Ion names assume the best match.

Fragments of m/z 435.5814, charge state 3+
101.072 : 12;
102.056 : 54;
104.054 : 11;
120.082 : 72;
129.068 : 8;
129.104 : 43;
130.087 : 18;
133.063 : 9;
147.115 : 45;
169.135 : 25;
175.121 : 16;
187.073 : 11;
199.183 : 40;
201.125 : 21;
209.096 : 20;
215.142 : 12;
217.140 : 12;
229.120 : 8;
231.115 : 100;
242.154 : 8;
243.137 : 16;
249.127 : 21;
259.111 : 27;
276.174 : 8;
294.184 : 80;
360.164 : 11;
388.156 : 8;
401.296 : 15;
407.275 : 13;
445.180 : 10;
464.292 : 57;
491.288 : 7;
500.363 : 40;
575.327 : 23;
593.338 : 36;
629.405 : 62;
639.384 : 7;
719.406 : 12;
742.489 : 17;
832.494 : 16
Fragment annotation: 102.056 imm(E), 104.054 imm(M), 129.104 y1-H2O, 130.087 y1-NH3, 147.115 y1, 217.140 a2, 360.164 b3, 491.288 y4, 719.406 y6
Interpretation: LMDILEVDTKK
Conf.: toss-up
Next best: none
Measured neutral mass: 1303.722 Da

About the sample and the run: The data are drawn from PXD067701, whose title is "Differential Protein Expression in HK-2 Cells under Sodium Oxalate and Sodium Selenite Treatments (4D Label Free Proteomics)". Sample from Homo sapiens. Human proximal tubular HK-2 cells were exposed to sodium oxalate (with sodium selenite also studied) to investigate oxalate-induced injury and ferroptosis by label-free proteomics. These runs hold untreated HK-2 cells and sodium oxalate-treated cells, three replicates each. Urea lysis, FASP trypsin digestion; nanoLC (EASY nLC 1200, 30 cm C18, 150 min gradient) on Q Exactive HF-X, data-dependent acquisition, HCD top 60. Recorded for this sample: strain: HK-2; material: cells. Cleaved with trypsin. MS/MS fragmentation: HCD.